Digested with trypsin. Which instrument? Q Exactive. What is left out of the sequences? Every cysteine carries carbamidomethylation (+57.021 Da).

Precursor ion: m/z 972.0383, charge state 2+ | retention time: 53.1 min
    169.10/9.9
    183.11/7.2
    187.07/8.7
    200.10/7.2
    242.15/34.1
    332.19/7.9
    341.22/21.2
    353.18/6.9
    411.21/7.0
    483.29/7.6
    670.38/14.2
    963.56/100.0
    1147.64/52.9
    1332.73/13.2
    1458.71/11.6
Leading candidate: LQVAAGAANPSPPVGPALGQK
Match confidence: fairly high, 90%
Other candidates: none
Elemental formula: C86H143N25O26; Calculated monoisotopic mass: 1942.0636 Da; Precursor mass error: -0.8 ppm; Matched intensity: 87%; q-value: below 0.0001; Precursor neutral mass: 1942.062 Da
Peaks accounted for:
169.10: internal PA
200.10: internal AAG
242.15: b2
332.19: y3
341.22: b3
483.29: b5
670.38: y7
963.56: y10
1147.64: y12
1332.73: y14